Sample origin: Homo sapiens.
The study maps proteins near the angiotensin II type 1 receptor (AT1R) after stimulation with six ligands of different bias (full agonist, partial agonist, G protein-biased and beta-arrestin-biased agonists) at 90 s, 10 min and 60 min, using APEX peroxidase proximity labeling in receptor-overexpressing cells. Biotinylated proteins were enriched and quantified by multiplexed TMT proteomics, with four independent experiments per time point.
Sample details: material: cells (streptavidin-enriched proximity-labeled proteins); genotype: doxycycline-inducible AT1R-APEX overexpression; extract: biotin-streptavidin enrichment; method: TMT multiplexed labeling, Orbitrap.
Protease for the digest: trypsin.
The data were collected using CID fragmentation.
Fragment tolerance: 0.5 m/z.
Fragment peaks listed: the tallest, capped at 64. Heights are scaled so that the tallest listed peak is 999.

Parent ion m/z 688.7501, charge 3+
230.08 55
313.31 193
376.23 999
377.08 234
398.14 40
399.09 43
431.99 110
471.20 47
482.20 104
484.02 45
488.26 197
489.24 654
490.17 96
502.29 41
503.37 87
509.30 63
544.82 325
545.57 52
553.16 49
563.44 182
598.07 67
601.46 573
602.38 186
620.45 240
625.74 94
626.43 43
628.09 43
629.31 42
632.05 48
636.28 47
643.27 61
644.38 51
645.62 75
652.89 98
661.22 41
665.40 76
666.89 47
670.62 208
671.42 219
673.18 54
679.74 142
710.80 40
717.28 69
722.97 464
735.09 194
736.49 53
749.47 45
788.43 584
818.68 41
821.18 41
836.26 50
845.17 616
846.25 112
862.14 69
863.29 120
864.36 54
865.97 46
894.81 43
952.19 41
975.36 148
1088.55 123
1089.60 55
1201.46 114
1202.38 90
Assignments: y(1) +K[TMT6plex] 376.23, y(2) +L 489.24, y(3) +M 620.45, y(4) +D 735.09, y(5) +Q 863.29, b(4) 749.47, b(6) +IL 975.36, b(6)²⁺ 488.26, b(7) +L 1088.55, b(7)²⁺ 544.82, b(8) +L 1201.46, b(8)²⁺ 601.46, b(9)²⁺ +Q 665.40, b(10)²⁺ +D 722.97, b(11)²⁺ +M 788.43, b(12)²⁺ +L 845.17, y(2)-H2O 471.20, y(4)-H2O 717.28, y(5)²⁺ or b(5)²⁺ 431.99, y(2) 13C 490.17, y(5) 13C 864.36, b(8) 13C 1202.38
Possible sequences:
#1 [TMT6plex]-FPQFILLLQDMLK[TMT6plex] (99%)
Mods: a TMT 6/10/11-plex tag on the N-terminus and a TMT 6/10/11-plex tag on K13
Chemical formula: C94[13C]8H164N18[15N]2O22S
Calculated mass: 2063.2259 Da
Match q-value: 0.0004
Neutral mass: 2063.228 Da
Residues the ladder does not order: F1-F4